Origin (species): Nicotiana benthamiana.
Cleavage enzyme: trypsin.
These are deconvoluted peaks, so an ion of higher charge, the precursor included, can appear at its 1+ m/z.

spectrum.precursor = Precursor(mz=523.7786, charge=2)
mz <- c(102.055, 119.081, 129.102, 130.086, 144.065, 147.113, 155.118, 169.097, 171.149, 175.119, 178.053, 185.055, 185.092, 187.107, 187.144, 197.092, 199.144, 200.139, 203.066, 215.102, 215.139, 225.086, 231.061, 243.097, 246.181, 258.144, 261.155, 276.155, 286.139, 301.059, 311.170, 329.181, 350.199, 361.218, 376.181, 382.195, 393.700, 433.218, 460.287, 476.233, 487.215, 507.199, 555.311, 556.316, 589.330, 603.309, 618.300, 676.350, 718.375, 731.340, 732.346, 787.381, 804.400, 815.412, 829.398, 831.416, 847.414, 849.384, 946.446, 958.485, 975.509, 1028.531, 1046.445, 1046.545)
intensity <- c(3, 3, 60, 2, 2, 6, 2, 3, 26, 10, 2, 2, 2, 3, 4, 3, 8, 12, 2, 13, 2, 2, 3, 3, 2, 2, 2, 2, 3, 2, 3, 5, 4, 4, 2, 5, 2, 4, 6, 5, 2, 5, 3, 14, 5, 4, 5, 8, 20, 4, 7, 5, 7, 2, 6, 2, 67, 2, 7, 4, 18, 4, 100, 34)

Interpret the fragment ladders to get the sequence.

The precursor m/z of 523.7786 at charge 2+ translates to a neutral mass of 1045.543 Da.

Reading the y ions from the C-terminus, with water plus a proton (19.018) as the start:
y1 175.119: +156.101 = R
y? 361.218: +186.099 = possibly W, or S + V (order not shown)
y? 460.287: +99.069 = V
y? 589.330: +129.043 = E
y? 718.375: +129.045 = E
y? 847.414: +129.039 = E
y? 975.509: +128.095 = K
Step from the last y ion to MH+: 71.04 = A

b ladder as read from the N-terminus, with a proton (1.007) as the base:
b2 200.139: +199.132 = possibly A + K (order not shown)
b3 329.181: +129.042 = E

So far the sequence reads AKEEEV<gap 186.099>R, with masses in place of the unread parts.

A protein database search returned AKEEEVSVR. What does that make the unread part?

The gap of 186.099 is SV, calculated 186.100.
Peptide mass: 1045.540 Da (calculated).

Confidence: 0.99
Explained peaks:
847.414  y7
1046.545  precursor
718.375  y6
975.509  y8
200.139  b2
175.119  y1
829.398  y7-H2O
460.287  y4
589.330  y5
329.181  b3
958.485  y8-NH3
361.218  y3
311.170  b3-H2O
102.055  Imm-E